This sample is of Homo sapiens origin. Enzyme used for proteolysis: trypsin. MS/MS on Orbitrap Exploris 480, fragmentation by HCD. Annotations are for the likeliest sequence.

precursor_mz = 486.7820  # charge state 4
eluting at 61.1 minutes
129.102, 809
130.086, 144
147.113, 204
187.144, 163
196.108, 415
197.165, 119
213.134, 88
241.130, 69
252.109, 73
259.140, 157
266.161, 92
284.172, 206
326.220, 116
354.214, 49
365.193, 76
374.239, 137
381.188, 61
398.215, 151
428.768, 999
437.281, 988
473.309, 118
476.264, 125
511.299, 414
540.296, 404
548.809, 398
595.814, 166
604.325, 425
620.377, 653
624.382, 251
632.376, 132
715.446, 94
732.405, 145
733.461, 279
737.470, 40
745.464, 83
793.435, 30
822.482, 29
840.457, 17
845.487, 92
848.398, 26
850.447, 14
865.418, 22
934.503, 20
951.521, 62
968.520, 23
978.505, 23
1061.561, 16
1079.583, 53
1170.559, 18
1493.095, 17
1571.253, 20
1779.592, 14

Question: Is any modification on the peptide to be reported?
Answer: Negative.

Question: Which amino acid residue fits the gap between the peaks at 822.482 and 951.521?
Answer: gap=129.039; residue=glutamate (E); residue mass=129.043

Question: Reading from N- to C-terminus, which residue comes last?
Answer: The residue is lysine (K).

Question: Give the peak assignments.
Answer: 129.102: y1-H2O; 130.086: y1-NH3; 147.113: y1; 266.161: y2-H2O; 284.172: y2; 365.193: int(LNH); 381.188: y3-NH3; 398.215: y3; 476.264: b8++; 511.299: y4; 540.296: b9++; 595.814: b10-NH3++; 604.325: b10++; 624.382: y5; 737.470: y6; 822.482: b7; 934.503: b8-NH3; 951.521: b8; 1079.583: b9

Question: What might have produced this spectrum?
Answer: KTIQLTHEQQLILNHK
Confidence: very strong